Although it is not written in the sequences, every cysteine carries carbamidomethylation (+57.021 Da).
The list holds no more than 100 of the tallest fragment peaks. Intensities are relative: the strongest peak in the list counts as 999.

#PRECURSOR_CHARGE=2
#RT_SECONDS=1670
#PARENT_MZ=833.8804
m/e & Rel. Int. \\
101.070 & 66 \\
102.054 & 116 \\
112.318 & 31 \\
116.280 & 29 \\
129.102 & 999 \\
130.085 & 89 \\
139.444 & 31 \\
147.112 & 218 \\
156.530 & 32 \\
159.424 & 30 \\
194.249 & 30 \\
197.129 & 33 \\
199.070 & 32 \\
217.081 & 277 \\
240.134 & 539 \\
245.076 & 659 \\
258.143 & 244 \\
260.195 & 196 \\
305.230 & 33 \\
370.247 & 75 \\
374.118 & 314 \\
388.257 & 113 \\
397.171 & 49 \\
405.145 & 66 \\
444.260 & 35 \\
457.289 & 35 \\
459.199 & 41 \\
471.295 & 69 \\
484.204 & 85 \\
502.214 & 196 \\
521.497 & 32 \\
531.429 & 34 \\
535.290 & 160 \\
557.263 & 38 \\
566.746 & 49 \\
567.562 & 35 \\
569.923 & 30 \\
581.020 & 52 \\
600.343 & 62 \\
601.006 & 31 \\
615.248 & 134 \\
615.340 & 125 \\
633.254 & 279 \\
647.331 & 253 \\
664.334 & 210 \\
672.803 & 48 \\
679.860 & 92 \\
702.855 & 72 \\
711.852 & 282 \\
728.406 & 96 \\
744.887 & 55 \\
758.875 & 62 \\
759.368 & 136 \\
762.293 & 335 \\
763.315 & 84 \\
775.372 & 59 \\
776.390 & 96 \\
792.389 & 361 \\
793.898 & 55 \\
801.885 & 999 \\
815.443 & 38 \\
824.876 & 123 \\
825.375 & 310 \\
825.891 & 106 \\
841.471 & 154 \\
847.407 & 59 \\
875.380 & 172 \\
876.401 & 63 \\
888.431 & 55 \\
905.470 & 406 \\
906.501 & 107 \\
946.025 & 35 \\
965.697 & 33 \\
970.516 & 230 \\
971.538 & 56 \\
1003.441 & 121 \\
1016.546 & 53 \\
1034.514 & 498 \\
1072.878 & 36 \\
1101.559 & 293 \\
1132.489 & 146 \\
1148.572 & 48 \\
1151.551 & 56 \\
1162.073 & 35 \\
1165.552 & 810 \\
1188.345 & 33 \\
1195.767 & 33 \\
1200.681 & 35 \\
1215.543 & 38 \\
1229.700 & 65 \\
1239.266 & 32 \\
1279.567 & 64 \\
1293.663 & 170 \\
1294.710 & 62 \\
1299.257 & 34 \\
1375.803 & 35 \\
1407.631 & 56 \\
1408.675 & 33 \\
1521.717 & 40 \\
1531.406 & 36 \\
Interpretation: DEEKMEIQEM[Oxidation]QLK - about even; alternatively DEEKMELQEM[Oxidation]QLK - about even
The I/L forms fit the peaks equally well.
Neutral mass: 1665.746 Da
Labelled peaks (first sequence): immonium Q 101.07; immonium E 102.05; y1-H2O 129.10; y1-NH3 130.09; y1 147.11; a2 217.08; internal EK-H2O 240.13; b2 245.08; internal EK 258.14; y2 260.20; y3-H2O 370.25; b3 374.12; y3 388.26; internal QEM[Oxidation] 405.15; y4-CH4SO 471.30; b4-H2O 484.20; b4 502.21; y4 535.29; b9++ 566.75; b5-H2O 615.25; b5 633.25; y10++ 647.33; y5 664.33; y11-H2O++ 702.86; y11++ 711.85; b6 762.29; y6-NH3 775.37; y6 792.39; prec-CH4SO++ 801.89; prec-H2O++ 824.88; prec-NH3++ 825.38; y7-CH4SO 841.47; b7 875.38; y7 905.47; y8-CH4SO 970.52; b8 1003.44; y8 1034.51; y9-CH4SO 1101.56; b9 1132.49; y9 1165.55; y10 1293.66

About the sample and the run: The material is from Homo sapiens. Digestion protease: trypsin. Fragmentation: HCD.